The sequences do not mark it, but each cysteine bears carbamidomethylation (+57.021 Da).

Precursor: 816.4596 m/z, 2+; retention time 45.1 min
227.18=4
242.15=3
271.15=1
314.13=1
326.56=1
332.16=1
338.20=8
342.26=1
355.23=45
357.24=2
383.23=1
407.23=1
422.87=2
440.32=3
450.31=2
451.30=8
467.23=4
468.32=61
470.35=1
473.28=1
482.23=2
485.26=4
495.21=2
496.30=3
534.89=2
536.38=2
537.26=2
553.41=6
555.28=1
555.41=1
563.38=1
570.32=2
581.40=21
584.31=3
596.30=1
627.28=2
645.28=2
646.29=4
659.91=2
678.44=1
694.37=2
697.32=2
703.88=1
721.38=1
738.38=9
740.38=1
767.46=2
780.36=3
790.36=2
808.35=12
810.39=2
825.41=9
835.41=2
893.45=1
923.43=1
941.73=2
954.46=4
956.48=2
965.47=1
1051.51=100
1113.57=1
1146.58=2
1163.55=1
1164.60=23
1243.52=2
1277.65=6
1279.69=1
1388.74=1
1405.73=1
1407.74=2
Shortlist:
- IIQLLPESPAYYPK	0.99
Modifications: none | Elemental formula: C79H122N16O21 | Monoisotopic mass: 1630.8970 Da | Precursor mass error: +4.7 ppm | Matched intensity: 76% | Bonds covered: 9 of 13 | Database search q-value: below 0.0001 | From protein: GTPase Era (era, A0A1M5UDU2) | Position in protein: 164-177 | Order taken from the database: P9-Y11, P13-K14
Peak labels:
- 227.18: b2
- 332.16: internal PAY
- 338.20: b3-17
- 355.23: b3
- 407.23: y3
- 450.31: b4-18
- 451.30: b4-17
- 468.32: b4
- 482.23: internal PESPA
- 553.41: a5
- 581.40: b5
- 645.28: internal PESPAY
- 694.37: y12-18^2+
- 738.38: y6
- 825.41: y7
- 954.46: y8
- 1051.51: y9
- 1146.58: y10-18
- 1164.60: y10
- 1388.74: b12
- 1405.73: y12

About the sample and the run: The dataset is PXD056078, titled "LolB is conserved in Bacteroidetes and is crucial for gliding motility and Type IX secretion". Organism of origin: Flavobacterium johnsoniae. Outer membrane fractions of Flavobacterium johnsoniae wild type and lolA1 or lolB1 deletion strains grown in rich CYE medium were compared by label-free proteomics. The aim was to see which outer membrane proteins and lipoproteins, especially gliding and Type IX secretion components, depend on LolA1 and LolB1. Proteins were cut into peptides with trypsin. Acquired on timsTOF Pro.